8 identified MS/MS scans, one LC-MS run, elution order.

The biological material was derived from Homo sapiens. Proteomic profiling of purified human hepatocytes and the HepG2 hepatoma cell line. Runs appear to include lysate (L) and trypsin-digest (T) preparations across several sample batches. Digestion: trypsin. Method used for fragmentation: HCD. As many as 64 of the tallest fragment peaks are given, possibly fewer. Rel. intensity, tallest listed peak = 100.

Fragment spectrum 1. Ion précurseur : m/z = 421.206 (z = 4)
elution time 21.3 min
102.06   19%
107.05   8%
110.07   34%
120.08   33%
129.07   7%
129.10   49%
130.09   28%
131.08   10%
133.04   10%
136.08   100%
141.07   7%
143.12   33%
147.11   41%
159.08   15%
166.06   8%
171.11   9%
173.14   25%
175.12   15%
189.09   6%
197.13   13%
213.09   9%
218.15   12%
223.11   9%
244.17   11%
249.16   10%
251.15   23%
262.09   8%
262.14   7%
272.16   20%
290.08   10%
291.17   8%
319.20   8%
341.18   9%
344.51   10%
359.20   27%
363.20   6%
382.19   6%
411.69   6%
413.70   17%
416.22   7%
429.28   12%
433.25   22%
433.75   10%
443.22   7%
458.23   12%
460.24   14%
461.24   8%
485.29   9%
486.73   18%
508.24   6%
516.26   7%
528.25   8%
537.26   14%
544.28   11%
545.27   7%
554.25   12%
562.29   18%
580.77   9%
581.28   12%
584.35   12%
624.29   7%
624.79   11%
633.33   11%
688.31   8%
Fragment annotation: 147.11 (y(1) +K); 262.14 (y(2) +D); 359.20 (y(3) +P); 460.24 (y(4) +T); 363.20 (y(6)^2+ +HK); 443.22 (y(7)^2+ +C[Carbamidomethyl]); 486.73 (y(8)^2+ +S); 537.26 (y(9)^2+ +T); 580.77 (y(10)^2+ +S); 624.29 (y(11)^2+ +S); 159.08 (b(2) +TG); 272.16 (b(3) +I); 129.10 (y(1)-H2O); 130.09 (y(1)-NH3); 341.18 (y(3)-H2O); 528.25 (y(9)-H2O^2+); 141.07 (b(2)-H2O); 131.08 (a(2)); 244.17 (a(3)); 143.12 (int GI-CO); 171.11 (int GI); 189.09 (int ST); 213.09 (int PD); 110.07 (H immonium); 133.04 (C(cam) immonium); 136.08 (Y immonium); 581.28 (y(10)^2+ iso1); 624.79 (y(11)^2+ iso1)
Candidates: {"TGIYSSTSC[Carbamidomethyl]HKTPDK": "high"}
PTMs: carbamidomethylation on C9
Formula: C70H112N20O26S

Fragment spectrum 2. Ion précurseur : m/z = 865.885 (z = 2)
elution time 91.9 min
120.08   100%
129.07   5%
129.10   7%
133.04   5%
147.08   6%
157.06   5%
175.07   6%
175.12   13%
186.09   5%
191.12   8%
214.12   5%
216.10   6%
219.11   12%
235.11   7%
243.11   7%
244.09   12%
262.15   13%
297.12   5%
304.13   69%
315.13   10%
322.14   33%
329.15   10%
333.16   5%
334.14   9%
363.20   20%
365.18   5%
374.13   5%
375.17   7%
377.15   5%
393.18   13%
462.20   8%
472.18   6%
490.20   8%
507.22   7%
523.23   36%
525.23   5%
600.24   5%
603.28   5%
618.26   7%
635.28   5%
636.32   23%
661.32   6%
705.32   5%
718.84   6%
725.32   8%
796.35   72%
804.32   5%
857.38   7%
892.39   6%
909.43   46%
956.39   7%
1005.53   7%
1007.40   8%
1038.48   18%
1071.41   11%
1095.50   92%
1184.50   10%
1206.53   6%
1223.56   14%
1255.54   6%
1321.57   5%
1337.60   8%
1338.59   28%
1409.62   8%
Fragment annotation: 175.12 (y(1) +R); 262.15 (y(2) +S); 363.20 (y(3) +T); 523.23 (y(4) +C[Carbamidomethyl]); 636.32 (y(5) +L); 796.35 (y(6) +C[Carbamidomethyl]); 909.43 (y(7) +I); 1038.48 (y(8) +E); 1095.50 (y(9) +G); 1223.56 (y(10) +Q); 1338.59 (y(11) +N[Deamidated]); 1409.62 (y(12) +A); 705.32 (y(12)^2+); 175.07 (b(2) +SS); 322.14 (b(3) +F); 393.18 (b(4) +A); 1206.53 (y(10)-NH3); 603.28 (y(10)-H2O^2+); 1321.57 (y(11)-NH3); 157.06 (b(2)-H2O); 304.13 (b(3)-H2O); 375.17 (b(4)-H2O); 490.20 (b(5)-H2O); 618.26 (b(6)-H2O); 804.32 (b(8)-H2O); 147.08 (a(2)); 365.18 (a(4)); 186.09 (int QG); 191.12 (int FA-CO); 216.10 (int N[Deamidated]Q-CO); 219.11 (int FA); 235.11 (int SF); 244.09 (int N[Deamidated]Q); 315.13 (int AN[Deamidated]Q); 334.14 (int FAN[Deamidated]); 462.20 (int FAN[Deamidated]Q); 120.08 (F immonium); 133.04 (C(cam) immonium)
Candidates: {"SSFAN[Deamidated]QGEIC[Carbamidomethyl]LC[Carbamidomethyl]TSR": "fairly high", "SSFANQ[Deamidated]GEIC[Carbamidomethyl]LC[Carbamidomethyl]TSR": "very low"}
PTMs: deamidation on N5, carbamidomethylation on C10 and carbamidomethylation on C12
Formula: C69H111N21O27S2

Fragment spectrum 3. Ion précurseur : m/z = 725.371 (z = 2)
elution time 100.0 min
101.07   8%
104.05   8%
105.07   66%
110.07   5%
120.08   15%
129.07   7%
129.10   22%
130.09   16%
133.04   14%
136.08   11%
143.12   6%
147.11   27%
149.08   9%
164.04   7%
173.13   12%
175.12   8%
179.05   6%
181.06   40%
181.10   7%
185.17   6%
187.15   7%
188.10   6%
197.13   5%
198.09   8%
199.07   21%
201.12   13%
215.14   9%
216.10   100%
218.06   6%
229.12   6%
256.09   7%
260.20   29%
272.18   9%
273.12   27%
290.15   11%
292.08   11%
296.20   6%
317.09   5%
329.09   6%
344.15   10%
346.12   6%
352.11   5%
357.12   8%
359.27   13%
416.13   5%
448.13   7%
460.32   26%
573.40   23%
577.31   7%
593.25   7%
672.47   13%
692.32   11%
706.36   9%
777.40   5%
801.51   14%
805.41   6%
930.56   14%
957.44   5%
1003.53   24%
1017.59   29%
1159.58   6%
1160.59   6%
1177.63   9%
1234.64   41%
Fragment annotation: 147.11 (y(1) +K); 260.20 (y(2) +L); 359.27 (y(3) +V); 460.32 (y(4) +T); 573.40 (y(5) +L); 672.47 (y(6) +V); 801.51 (y(7) +Q[Deamidated]); 930.56 (y(8) +E); 1017.59 (y(9) +S); 1177.63 (y(10) +C[Carbamidomethyl]); 1234.64 (y(11) +G); 216.10 (b(2) +SQ); 273.12 (b(3) +G); 129.10 (y(1)-H2O); 130.09 (y(1)-NH3); 1160.59 (y(10)-NH3); 198.09 (b(2)-H2O); 199.07 (b(2)-NH3); 256.09 (b(3)-NH3); 416.13 (b(4)-NH3); 188.10 (a(2)); 173.13 (int TV-CO); 187.15 (int LT-CO); 197.13 (int LT-H2O); 201.12 (int TV); 215.14 (int LT); 218.06 (int GC[Carbamidomethyl]); 229.12 (int Q[Deamidated]V); 346.12 (int SEQ[Deamidated]); 101.07 (Q immonium); 133.04 (C(cam) immonium)
Candidates: {"SQGC[Carbamidomethyl]SEQ[Deamidated]VLTVLK": "high"}
PTMs: carbamidomethylation on C4 and deamidation on Q7
Formula: C60H104N16O23S

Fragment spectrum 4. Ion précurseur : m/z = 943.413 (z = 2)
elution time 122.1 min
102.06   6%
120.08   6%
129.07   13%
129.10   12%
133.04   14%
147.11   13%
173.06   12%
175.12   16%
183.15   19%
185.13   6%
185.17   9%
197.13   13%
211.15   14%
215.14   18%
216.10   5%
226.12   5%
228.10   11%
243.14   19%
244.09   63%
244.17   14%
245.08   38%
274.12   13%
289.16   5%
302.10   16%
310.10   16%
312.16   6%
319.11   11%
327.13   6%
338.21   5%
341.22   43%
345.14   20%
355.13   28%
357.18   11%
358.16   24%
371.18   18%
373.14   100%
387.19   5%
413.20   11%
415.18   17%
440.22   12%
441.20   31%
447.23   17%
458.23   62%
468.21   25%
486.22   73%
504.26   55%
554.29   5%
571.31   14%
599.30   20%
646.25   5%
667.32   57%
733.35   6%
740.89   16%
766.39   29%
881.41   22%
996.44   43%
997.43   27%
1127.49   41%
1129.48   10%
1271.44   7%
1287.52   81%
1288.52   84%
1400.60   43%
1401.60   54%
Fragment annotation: 175.12 (y(1) +R); 289.16 (y(2) +N); 447.23 (y(4) +GT); 504.26 (y(5) +G); 667.32 (y(6) +Y); 766.39 (y(7) +V); 881.41 (y(8) +D); 996.44 (y(9) +D); 1127.49 (y(10) +M); 1287.52 (y(11) +C[Carbamidomethyl]); 1400.60 (y(12) +I); 129.07 (b(2) +AG); 244.09 (b(3) +D); 373.14 (b(4) +Q[Deamidated]); 486.22 (b(5) +I); 599.30 (b(6) +I); 355.13 (b(4)-H2O); 468.21 (b(5)-H2O); 216.10 (a(3)); 345.14 (a(4)); 458.23 (a(5)); 571.31 (a(6)); 173.06 (int GD); 215.14 (int Q[Deamidated]I-CO); 243.14 (int Q[Deamidated]I); 245.08 (int DQ[Deamidated]); 274.12 (int IC[Carbamidomethyl]); 302.10 (int GDQ[Deamidated]); 358.16 (int DQ[Deamidated]I); 415.18 (int GDQ[Deamidated]I); 133.04 (C(cam) immonium); 1288.52 (y(11) iso1); 1401.60 (y(12) iso1)
Candidates: {"AGDQ[Deamidated]IIC[Carbamidomethyl]MDDVYGGTNR": "high"}
PTMs: deamidation on Q4 and carbamidomethylation on C7
Formula: C76H120N22O30S2

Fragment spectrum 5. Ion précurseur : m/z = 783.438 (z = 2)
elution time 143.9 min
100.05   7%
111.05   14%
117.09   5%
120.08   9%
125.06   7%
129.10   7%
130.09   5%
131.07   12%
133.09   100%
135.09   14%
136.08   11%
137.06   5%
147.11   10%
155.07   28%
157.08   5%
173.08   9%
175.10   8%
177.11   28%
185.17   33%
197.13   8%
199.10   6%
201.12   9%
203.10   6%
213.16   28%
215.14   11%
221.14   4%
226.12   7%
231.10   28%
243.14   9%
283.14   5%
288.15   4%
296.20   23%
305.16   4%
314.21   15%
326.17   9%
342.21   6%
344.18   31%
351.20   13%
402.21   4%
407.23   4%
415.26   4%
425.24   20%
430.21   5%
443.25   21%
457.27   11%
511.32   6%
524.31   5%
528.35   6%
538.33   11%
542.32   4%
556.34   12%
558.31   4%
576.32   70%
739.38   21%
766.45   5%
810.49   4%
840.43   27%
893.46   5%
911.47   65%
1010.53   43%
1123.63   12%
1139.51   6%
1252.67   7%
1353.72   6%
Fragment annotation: 147.11 (y(1) +K); 351.20 (y(3) +GF); 576.32 (y(5) +PQ); 739.38 (y(6) +Y); 840.43 (y(7) +T); 911.47 (y(8) +A); 1010.53 (y(9) +V); 1123.63 (y(10) +L); 1252.67 (y(11) +Q[Deamidated]); 1353.72 (y(12) +T); 213.16 (b(2) +VL); 314.21 (b(3) +T); 443.25 (b(4) +Q[Deamidated]); 556.34 (b(5) +L); 129.10 (y(1)-H2O); 130.09 (y(1)-NH3); 893.46 (y(8)-H2O); 296.20 (b(3)-H2O); 425.24 (b(4)-H2O); 538.33 (b(5)-H2O); 185.17 (a(2)); 415.26 (a(4)); 528.35 (a(5)); 197.13 (int LT-H2O); 203.10 (int TQ[Deamidated]-CO); 215.14 (int LT); 226.12 (int PQ); 231.10 (int TQ[Deamidated]); 243.14 (int Q[Deamidated]L); 283.14 (int PQG); 326.17 (int LTQ[Deamidated]-H2O); 342.21 (int Q[Deamidated]LV); 344.18 (int LTQ[Deamidated]); 430.21 (int PQGF); 457.27 (int LTQ[Deamidated]L); 120.08 (F immonium); 136.08 (Y immonium)
Candidates: {"VLTQ[Deamidated]LVATYPQGFK": "high"}
PTMs: deamidation on Q4
Formula: C74H116N16O21

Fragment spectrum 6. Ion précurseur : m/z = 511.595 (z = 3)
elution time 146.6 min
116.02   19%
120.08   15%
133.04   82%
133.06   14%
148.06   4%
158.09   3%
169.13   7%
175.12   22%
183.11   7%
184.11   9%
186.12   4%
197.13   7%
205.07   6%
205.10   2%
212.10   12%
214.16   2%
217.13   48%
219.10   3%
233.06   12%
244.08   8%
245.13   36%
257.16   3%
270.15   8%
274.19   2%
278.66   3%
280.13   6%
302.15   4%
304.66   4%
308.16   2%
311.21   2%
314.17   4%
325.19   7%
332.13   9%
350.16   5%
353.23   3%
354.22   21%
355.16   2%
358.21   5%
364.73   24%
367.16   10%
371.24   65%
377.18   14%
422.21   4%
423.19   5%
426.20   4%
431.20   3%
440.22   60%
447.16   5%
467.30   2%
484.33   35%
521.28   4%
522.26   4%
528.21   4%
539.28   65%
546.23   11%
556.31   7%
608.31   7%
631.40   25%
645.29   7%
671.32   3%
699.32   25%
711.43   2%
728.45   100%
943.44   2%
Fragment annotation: 175.12 (y(1) +R); 274.19 (y(2) +V); 371.24 (y(3) +P); 186.12 (y(3)^2+); 484.33 (y(4) +I); 631.40 (y(5) +F); 728.45 (y(6) +P); 364.73 (y(6)^2+); 431.20 (b(4)); 546.23 (b(5) +D); 645.29 (b(6) +V); 158.09 (y(1)-NH3); 257.16 (y(2)-NH3); 353.23 (y(3)-H2O); 354.22 (y(3)-NH3); 467.30 (y(4)-NH3); 711.43 (y(6)-NH3); 528.21 (b(5)-H2O); 358.21 (int PFI); 120.08 (F immonium); 133.04 (C(cam) immonium)
Candidates: {"[Acetyl]-M[Oxidation]GALDVC[Carbamidomethyl]PFIPVR": "high"}
PTMs: acetylation on the N-terminus, oxidation on M1 and carbamidomethylation on C7
Formula: C68H109N17O19S2

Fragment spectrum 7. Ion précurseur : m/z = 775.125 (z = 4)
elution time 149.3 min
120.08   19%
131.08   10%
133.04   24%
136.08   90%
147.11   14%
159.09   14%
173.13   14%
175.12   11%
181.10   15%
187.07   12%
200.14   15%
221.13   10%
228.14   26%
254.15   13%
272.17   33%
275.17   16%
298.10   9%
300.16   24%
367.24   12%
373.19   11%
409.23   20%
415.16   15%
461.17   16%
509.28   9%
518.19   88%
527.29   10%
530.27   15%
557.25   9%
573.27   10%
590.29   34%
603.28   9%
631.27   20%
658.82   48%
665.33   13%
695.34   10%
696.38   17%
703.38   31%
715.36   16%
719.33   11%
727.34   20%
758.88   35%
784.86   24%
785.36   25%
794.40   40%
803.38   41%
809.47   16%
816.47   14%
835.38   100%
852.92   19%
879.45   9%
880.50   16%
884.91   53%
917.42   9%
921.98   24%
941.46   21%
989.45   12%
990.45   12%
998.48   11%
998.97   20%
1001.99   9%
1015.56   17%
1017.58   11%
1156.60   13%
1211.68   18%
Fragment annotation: 175.12 (y(1) +R); 272.17 (y(2) +P); 409.23 (y(3) +H); 696.38 (y(6) +TSV); 809.47 (y(7) +L); 880.50 (y(8) +A); 509.28 (y(9)^2+ +H); 727.34 (y(12)^2+ +C[Carbamidomethyl]M[Oxidation]E); 784.86 (y(13)^2+ +D); 835.38 (y(14)^2+ +T); 557.25 (y(14)^3+); 884.91 (y(15)^2+ +V); 941.46 (y(16)^2+ +L); 998.48 (y(17)^2+ +N); 187.07 (b(2) +EG); 300.16 (b(3) +L); 527.29 (b(5) +LN); 989.45 (b(9)); 695.34 (y(12)-CH4SO^2+); 803.38 (y(14)-CH4SO^2+); 852.92 (y(15)-CH4SO^2+); 133.04 (C(cam) immonium); 785.36 (y(13)^2+ iso1); 990.45 (b(9) iso1)
Candidates: {"EGLLNC[Carbamidomethyl]STNLNLVTDC[Carbamidomethyl]M[Oxidation]EHALTSVHPR": "high"}
PTMs: carbamidomethylation on C6, carbamidomethylation on C16 and oxidation on M17
Formula: C127H209N39O45S3

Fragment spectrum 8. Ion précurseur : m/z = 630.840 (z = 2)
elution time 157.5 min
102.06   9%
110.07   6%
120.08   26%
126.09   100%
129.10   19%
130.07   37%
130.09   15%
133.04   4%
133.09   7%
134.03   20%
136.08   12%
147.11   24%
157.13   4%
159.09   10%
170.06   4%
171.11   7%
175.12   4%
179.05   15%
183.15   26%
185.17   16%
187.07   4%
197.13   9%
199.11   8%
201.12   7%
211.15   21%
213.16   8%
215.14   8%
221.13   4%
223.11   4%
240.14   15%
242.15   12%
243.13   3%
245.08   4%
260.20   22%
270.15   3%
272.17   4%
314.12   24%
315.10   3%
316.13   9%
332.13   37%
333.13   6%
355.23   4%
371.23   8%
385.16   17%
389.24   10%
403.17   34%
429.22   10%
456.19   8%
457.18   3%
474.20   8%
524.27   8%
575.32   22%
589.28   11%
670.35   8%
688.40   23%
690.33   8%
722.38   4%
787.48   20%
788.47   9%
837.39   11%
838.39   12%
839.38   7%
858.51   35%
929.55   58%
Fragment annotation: 147.11 (y(1) +K); 260.20 (y(2) +L); 389.24 (y(3) +E); 575.32 (y(4) +W); 688.40 (y(5) +L); 787.48 (y(6) +V); 858.51 (y(7) +A); 929.55 (y(8) +A); 129.10 (y(1)-H2O); 130.09 (y(1)-NH3); 371.23 (y(3)-H2O); 242.15 (int AAV); 355.23 (int AAVL); 429.22 (int LWE); 102.06 (E immonium); 133.04 (C(cam) immonium); 159.09 (W immonium)
Candidates: {"[Carbamyl]-C[Carbamidomethyl]KAAVLWELK": "fairly high"}
PTMs: carbamylation on the N-terminus and carbamidomethylation on C1
Formula: C57H93N15O15S